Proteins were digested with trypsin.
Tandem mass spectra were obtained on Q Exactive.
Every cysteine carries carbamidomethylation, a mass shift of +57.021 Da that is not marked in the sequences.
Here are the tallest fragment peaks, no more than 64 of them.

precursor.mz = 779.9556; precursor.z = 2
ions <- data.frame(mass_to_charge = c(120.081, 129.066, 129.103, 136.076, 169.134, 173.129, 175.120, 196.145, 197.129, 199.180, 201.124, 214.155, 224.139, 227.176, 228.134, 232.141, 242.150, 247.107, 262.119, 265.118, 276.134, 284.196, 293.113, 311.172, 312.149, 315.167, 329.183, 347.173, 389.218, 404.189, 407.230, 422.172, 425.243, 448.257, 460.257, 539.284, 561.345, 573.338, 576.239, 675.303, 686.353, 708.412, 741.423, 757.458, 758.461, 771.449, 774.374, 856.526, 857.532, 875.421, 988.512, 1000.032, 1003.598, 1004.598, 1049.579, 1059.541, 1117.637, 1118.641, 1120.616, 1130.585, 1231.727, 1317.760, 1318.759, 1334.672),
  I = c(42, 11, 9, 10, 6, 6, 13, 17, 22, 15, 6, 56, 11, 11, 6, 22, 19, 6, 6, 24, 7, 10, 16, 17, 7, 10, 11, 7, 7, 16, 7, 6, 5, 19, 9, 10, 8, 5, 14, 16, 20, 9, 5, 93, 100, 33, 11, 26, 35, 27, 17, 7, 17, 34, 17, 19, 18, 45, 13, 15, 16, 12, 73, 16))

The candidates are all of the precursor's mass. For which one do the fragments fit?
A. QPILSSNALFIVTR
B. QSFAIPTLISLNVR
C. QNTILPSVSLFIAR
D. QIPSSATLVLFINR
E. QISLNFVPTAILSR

It is E, QISLNFVPTAILSR. Tally of matched b and y ions: 1 for A, 1 for B, 1 for C, 3 for D and 8 for E.

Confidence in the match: 0.99
Identified fragments:
120.081,imm. F
175.120,y1
214.155,a2
224.139,b2-H2O
242.150,b2
311.172,b3-H2O
315.167,internal SLN
329.183,b3
425.243,b4-NH3
539.284,b5-NH3
686.353,b6-NH3
757.458,y7
771.449,prec-NH3²⁺
856.526,y8
1003.598,y9
1117.637,y10
1317.760,y12
Probably co-isolated: ILGFAALTVVGDGDGR [z=2] - b2 227.176, y2 232.141, b3 284.196, y4 404.189, b6 573.338, y6 576.239, y7 675.303, y8 774.374, y9 875.421, y10 988.512, y11 1059.541, y12 1130.585, y14 1334.672